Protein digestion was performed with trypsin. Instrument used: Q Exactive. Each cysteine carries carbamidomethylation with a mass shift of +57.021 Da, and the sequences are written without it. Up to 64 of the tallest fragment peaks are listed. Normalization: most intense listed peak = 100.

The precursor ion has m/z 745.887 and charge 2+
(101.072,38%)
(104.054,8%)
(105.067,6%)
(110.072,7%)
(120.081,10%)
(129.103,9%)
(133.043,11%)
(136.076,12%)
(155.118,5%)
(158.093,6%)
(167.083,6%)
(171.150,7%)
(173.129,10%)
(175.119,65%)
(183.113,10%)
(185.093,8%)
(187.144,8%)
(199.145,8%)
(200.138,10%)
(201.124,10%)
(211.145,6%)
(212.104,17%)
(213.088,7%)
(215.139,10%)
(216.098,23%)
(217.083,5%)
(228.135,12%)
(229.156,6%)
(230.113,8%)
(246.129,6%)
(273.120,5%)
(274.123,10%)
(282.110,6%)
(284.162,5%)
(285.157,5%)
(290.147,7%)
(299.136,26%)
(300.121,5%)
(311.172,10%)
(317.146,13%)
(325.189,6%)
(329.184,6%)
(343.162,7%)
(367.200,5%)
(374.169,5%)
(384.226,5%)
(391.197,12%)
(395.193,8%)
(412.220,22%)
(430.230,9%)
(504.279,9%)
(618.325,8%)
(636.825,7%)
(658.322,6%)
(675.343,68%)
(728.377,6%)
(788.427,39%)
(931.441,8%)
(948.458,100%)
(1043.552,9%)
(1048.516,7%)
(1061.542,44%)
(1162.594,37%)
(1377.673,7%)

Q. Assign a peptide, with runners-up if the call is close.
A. ISQTLCLGNLTDR, 0.99

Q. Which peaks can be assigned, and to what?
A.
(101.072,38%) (immonium Q)
(104.054,8%) (n/a)
(105.067,6%) (n/a)
(110.072,7%) (n/a)
(120.081,10%) (n/a)
(129.103,9%) (n/a)
(133.043,11%) (immonium C(cam))
(136.076,12%) (n/a)
(155.118,5%) (n/a)
(158.093,6%) (y1-17)
(167.083,6%) (n/a)
(171.150,7%) (n/a)
(173.129,10%) (a2)
(175.119,65%) (y1)
(183.113,10%) (b2-18)
(185.093,8%) (n/a)
(187.144,8%) (int TL-28)
(199.145,8%) (n/a)
(200.138,10%) (int NL-28)
(201.124,10%) (b2)
(211.145,6%) (n/a)
(212.104,17%) (int QT-18)
(213.088,7%) (n/a)
(215.139,10%) (int TL)
(216.098,23%) (int SQ)
(217.083,5%) (int TD)
(228.135,12%) (int NL)
(229.156,6%) (n/a)
(230.113,8%) (int QT)
(246.129,6%) (int LC-28)
(273.120,5%) (y2-17)
(274.123,10%) (int LC)
(282.110,6%) (n/a)
(284.162,5%) (n/a)
(285.157,5%) (int LGN)
(290.147,7%) (y2)
(299.136,26%) (int SQT-18)
(300.121,5%) (n/a)
(311.172,10%) (b3-18)
(317.146,13%) (int SQT)
(325.189,6%) (n/a)
(329.184,6%) (b3)
(343.162,7%) (n/a)
(367.200,5%) (n/a)
(374.169,5%) (y3-17)
(384.226,5%) (n/a)
(391.197,12%) (y3)
(395.193,8%) (n/a)
(412.220,22%) (b4-18)
(430.230,9%) (b4)
(504.279,9%) (y4)
(618.325,8%) (y5)
(636.825,7%) (y11-18^2)
(658.322,6%) (y6-17)
(675.343,68%) (y6)
(728.377,6%) (n/a)
(788.427,39%) (y7)
(931.441,8%) (y8-17)
(948.458,100%) (y8)
(1043.552,9%) (n/a)
(1048.516,7%) (n/a)
(1061.542,44%) (y9)
(1162.594,37%) (y10)
(1377.673,7%) (y12)

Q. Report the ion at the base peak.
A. That's y8 at m/z 948.458, in other words the last 8 residues (CLGNLTDR), charge 1+.

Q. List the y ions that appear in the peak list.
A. y1, y2, y3, y4, y5, y6, y7, y8, y9, y10 and y12.

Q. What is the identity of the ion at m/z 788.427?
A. m/z 788.427 = y7; the last 7 residues (LGNLTDR), charge 1+.